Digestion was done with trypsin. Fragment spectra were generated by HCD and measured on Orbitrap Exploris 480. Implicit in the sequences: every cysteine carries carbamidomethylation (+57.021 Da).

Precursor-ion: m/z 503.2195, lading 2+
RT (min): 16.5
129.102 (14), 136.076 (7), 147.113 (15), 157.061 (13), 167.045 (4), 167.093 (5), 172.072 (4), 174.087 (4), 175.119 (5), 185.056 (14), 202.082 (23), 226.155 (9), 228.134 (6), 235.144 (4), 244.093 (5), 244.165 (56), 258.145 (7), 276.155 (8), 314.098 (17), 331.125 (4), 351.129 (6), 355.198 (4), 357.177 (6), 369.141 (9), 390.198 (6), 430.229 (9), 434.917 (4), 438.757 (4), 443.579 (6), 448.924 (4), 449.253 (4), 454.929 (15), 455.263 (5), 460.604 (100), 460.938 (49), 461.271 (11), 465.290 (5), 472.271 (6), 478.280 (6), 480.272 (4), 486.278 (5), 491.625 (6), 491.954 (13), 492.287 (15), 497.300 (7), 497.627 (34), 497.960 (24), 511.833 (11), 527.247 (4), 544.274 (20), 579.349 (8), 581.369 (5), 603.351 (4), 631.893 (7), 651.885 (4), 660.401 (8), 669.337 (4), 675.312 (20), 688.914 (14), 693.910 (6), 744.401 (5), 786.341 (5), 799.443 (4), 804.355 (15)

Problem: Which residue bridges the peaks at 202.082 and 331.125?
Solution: The residue mass of glutamate (E) is 129.043, which matches the gap of 129.043.

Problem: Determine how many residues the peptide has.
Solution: A total of 9 residues.

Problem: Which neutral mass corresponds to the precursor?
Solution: 1004.424 Da, i.e. (m/z − 1.00728) × 2.

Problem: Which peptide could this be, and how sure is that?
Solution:
  SNEMNGEPK, confident

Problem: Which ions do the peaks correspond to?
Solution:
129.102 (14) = y1-H2O, 136.076 (7) = ?, 147.113 (15) = y1, 157.061 (13) = ?, 167.045 (4) = ?, 167.093 (5) = ?, 172.072 (4) = ?, 174.087 (4) = a2, 175.119 (5) = ?, 185.056 (14) = b2-NH3, 202.082 (23) = b2, 226.155 (9) = y2-H2O, 228.134 (6) = ?, 235.144 (4) = ?, 244.093 (5) = ?, 244.165 (56) = y2, 258.145 (7) = ?, 276.155 (8) = ?, 314.098 (17) = b3-NH3, 331.125 (4) = b3, 351.129 (6) = ?, 355.198 (4) = y3-H2O, 357.177 (6) = ?, 369.141 (9) = ?, 390.198 (6) = ?, 430.229 (9) = y4, 434.917 (4) = ?, 438.757 (4) = ?, 443.579 (6) = ?, 448.924 (4) = ?, 449.253 (4) = ?, 454.929 (15) = ?, 455.263 (5) = ?, 460.604 (100) = ?, 460.938 (49) = ?, 461.271 (11) = ?, 465.290 (5) = ?, 472.271 (6) = ?, 478.280 (6) = ?, 480.272 (4) = ?, 486.278 (5) = ?, 491.625 (6) = ?, 491.954 (13) = ?, 492.287 (15) = ?, 497.300 (7) = ?, 497.627 (34) = ?, 497.960 (24) = ?, 511.833 (11) = ?, 527.247 (4) = y5-NH3, 544.274 (20) = y5, 579.349 (8) = ?, 581.369 (5) = ?, 603.351 (4) = ?, 631.893 (7) = ?, 651.885 (4) = ?, 660.401 (8) = ?, 669.337 (4) = ?, 675.312 (20) = y6, 688.914 (14) = ?, 693.910 (6) = ?, 744.401 (5) = ?, 786.341 (5) = y7-H2O, 799.443 (4) = ?, 804.355 (15) = y7